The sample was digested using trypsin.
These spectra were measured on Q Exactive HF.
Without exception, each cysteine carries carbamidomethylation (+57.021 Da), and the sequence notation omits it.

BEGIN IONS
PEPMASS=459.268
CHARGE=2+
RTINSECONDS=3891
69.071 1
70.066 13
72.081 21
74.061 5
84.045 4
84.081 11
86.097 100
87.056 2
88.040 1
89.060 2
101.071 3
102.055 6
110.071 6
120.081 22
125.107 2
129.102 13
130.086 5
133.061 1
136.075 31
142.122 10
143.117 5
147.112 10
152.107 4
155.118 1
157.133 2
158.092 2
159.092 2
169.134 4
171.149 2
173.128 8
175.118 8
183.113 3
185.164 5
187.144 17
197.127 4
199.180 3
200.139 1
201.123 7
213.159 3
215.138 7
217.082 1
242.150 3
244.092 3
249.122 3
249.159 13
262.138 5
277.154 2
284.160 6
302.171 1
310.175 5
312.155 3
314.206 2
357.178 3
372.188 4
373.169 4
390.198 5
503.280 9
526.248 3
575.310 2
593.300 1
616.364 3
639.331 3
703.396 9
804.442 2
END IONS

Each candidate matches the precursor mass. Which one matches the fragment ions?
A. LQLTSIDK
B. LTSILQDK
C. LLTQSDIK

Final answer: B, LTSILQDK. Count of matched b and y ions: 4 for A, 9 for B and 2 for C.

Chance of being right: 0.99
Assigned peaks: 74.061 imm(T) | 84.045 imm(Q-17) | 84.081 imm(K-17) | 86.097 imm(L/I) | 88.040 imm(D) | 101.071 imm(Q) | 129.102 y(1)-18 | 130.086 y(1)-17 | 147.112 y(1) | 173.128 int. SI-28 | 183.113 int. SI-18 | 187.144 a(2) | 197.127 b(2)-18 | 201.123 int. SI | 215.138 b(2) | 242.150 int. LQ | 244.092 int. QD | 262.138 y(2) | 284.160 b(3)-18 | 302.171 b(3) | 314.206 int. SIL | 357.178 int. LQD | 372.188 y(3)-18 | 373.169 y(3)-17 | 390.198 y(3) | 503.280 y(4) | 616.364 y(5) | 703.396 y(6) | 804.442 y(7)